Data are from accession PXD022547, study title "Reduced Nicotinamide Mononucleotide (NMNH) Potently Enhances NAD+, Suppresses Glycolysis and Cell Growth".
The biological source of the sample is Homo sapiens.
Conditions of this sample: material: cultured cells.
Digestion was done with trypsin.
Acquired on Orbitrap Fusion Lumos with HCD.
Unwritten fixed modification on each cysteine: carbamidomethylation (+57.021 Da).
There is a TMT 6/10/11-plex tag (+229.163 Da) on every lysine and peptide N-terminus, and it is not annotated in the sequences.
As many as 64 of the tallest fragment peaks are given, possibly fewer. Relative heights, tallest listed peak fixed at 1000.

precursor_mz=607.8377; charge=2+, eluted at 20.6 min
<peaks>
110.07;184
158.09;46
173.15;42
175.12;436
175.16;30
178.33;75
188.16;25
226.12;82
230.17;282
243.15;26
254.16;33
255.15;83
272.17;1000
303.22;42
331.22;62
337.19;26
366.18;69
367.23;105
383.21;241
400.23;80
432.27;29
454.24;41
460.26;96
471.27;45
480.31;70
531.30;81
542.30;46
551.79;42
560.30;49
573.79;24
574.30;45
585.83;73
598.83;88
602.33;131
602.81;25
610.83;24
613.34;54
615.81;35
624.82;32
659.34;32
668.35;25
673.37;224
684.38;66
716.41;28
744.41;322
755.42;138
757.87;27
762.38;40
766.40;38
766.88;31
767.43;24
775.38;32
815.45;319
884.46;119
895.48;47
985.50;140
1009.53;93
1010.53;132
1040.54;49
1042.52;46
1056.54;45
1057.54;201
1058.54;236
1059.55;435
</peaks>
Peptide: TEAAAAAPQR
Certainty: 95%
Alternatives: TEAAAAAQPR (5%)
Two adjacent residues could be the other way round.
PTMs: only the fixed ones
Chemical formula: C48[13C]4H88N15[15N]O17
Theoretical neutral mass: 1213.6618 Da
Error: -0.8 ppm
Matched intensity: 43%
Bond coverage: 8 of 9
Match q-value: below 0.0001
Precursor neutral mass: 1213.661 Da
Order not fixed by the main ion series: P8-Q9
Assignments (first sequence):
<peaks>
110.07;184 <?>
158.09;46 <y1-NH3>
173.15;42 <?>
175.12;436 <y1>
175.16;30 <?>
178.33;75 <?>
188.16;25 <?>
226.12;82 <?>
230.17;282 <whole tag>
243.15;26 <?>
254.16;33 <?>
255.15;83 <?>
272.17;1000 <?>
303.22;42 <a1>
331.22;62 <b1>
337.19;26 <?>
366.18;69 <?>
367.23;105 <?>
383.21;241 <y3-NH3>
400.23;80 <y3>
432.27;29 <a2>
454.24;41 <y4-NH3>
460.26;96 <b2>
471.27;45 <y4>
480.31;70 <?>
531.30;81 <b3>
542.30;46 <?>
551.79;42 <?>
560.30;49 <?>
573.79;24 <?>
574.30;45 <?>
585.83;73 <?>
598.83;88 <prec-H2O(2+)>
602.33;131 <b4>
602.81;25 <?>
610.83;24 <?>
613.34;54 <y6>
615.81;35 <?>
624.82;32 <?>
659.34;32 <?>
668.35;25 <?>
673.37;224 <b5>
684.38;66 <y7>
716.41;28 <a6>
744.41;322 <b6>
755.42;138 <y8>
757.87;27 <?>
762.38;40 <?>
766.40;38 <?>
766.88;31 <?>
767.43;24 <?>
775.38;32 <?>
815.45;319 <b7>
884.46;119 <y9>
895.48;47 <?>
985.50;140 <?>
1009.53;93 <?>
1010.53;132 <?>
1040.54;49 <?>
1042.52;46 <?>
1056.54;45 <?>
1057.54;201 <?>
1058.54;236 <?>
1059.55;435 <?>
</peaks>